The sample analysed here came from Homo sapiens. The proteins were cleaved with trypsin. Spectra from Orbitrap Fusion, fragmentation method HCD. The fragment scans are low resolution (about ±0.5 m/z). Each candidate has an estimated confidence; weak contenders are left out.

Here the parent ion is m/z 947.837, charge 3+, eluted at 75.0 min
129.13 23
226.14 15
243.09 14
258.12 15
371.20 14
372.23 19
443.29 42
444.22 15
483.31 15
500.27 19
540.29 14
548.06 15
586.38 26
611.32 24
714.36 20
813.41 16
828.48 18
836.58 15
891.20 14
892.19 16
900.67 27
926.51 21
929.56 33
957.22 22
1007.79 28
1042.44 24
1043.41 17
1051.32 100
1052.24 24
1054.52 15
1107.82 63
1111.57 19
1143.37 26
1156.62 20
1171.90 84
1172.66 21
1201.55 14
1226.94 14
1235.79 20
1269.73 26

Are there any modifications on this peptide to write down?
No modification to report.

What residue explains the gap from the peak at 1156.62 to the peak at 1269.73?
A difference of 113.11 is observed; it matches leucine or isoleucine (L/I), residue mass 113.08.

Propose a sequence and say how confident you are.
SGLNQGAISTLQSSDILNLTKEQPQAK
Probability correct: 0.99

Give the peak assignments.
129.13	y1-18
258.12	b3
371.20	b8^2
372.23	b4
443.29	y4
444.22	y4 iso1
483.31	b5-17
500.27	b5
540.29	b6-17
611.32	b7-17
828.48	y7 or b9
836.58	y15^2
900.67	y16^2 or b18^2
929.56	y8
957.22	y17^2 or b19^2
1007.79	y18^2 or b20^2
1051.32	y19^2
1107.82	y20^2
1143.37	y21^2
1156.62	y10
1171.90	y22^2
1235.79	y23^2
1269.73	y11

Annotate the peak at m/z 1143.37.
Ion y21^2 is the peak at m/z 1143.37: the last 21 residues (AISTLQSSDILNLTKEQPQAK), charge 2+.

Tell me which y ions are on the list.
y4, y8, y10, y11, y15, y19, y20, y21, y22 and y23.